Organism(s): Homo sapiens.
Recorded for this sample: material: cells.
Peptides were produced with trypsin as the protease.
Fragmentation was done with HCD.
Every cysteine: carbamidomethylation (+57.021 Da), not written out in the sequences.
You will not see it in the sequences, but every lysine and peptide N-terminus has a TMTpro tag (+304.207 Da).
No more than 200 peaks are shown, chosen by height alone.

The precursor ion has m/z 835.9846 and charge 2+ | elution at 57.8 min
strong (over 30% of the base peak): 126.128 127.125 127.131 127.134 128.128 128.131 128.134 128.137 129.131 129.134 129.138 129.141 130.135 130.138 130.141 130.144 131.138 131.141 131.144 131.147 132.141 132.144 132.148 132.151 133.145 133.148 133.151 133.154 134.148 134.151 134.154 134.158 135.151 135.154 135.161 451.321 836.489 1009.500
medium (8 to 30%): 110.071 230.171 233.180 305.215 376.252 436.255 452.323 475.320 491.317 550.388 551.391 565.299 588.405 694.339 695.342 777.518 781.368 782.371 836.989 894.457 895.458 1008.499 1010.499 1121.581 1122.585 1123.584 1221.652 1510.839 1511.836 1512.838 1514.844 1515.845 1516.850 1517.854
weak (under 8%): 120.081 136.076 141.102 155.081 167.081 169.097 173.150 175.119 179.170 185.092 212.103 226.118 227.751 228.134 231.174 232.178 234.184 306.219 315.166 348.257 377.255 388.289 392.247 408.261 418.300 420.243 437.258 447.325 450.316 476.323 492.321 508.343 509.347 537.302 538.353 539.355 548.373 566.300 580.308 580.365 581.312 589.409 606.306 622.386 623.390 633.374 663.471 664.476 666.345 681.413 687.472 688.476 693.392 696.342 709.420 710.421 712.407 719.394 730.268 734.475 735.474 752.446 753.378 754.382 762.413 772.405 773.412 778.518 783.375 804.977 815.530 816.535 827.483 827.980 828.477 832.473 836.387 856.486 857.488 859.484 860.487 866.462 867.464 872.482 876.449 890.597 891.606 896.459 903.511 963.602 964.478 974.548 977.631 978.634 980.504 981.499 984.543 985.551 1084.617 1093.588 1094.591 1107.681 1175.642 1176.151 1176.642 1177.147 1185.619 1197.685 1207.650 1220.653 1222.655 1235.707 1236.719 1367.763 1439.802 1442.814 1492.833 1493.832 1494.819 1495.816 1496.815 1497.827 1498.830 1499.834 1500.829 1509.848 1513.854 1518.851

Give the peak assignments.
451.321 [y1], 550.388 [y2], 663.471 [y3], 777.518 [y4], 890.597 [y5], 977.631 [y6], 1235.707 [y8], 436.255 [b1], 565.299 [b2], 694.339 [b3], 781.368 [b4], 894.457 [b5], 1008.499 [b6], 1121.581 [b7], 1220.653 [b8], 876.449 [b5-18], 408.261 [a1], 537.302 [a2], 666.345 [a3], 753.378 [a4], 866.462 [a5], 980.504 [a6], 1093.588 [a7], 315.166 [int SLN], 305.215 [cleaved tag], 126.128 [tag reporter], 127.125 [tag reporter], 127.131 [tag reporter], 127.134 [tag reporter], 128.128 [tag reporter], 128.131 [tag reporter], 128.134 [tag reporter], 128.137 [tag reporter], 129.131 [tag reporter], 129.134 [tag reporter], 129.138 [tag reporter], 129.141 [tag reporter], 130.135 [tag reporter], 130.138 [tag reporter], 130.141 [tag reporter], 130.144 [tag reporter], 131.138 [tag reporter], 131.141 [tag reporter], 131.144 [tag reporter], 131.147 [tag reporter], 132.141 [tag reporter], 132.144 [tag reporter], 132.148 [tag reporter], 132.151 [tag reporter], 133.145 [tag reporter], 133.148 [tag reporter], 133.151 [tag reporter], 133.154 [tag reporter], 134.148 [tag reporter], 134.151 [tag reporter], 134.154 [tag reporter], 134.158 [tag reporter], 135.151 [tag reporter], 135.154 [tag reporter], 135.161 [tag reporter], 306.219 [cleaved tag isotope], 437.258 [b1 isotope], 452.323 [y1 isotope], 551.391 [y2 isotope], 566.300 [b2 isotope], 664.476 [y3 isotope], 695.342 [b3 isotope], 696.342 [b3 2nd isotope], 754.382 [a4 isotope], 778.518 [y4 isotope], 782.371 [b4 isotope], 783.375 [b4 2nd isotope], 867.464 [a5 isotope]

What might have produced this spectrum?
MEESLNIVK
Est. probability: 99%

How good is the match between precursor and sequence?
A theoretical m/z of 835.9858 puts the error at -1.4 ppm.

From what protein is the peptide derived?
Vacuolar fusion protein CCZ1 homolog (CCZ1, P86791), residues 213 to 221.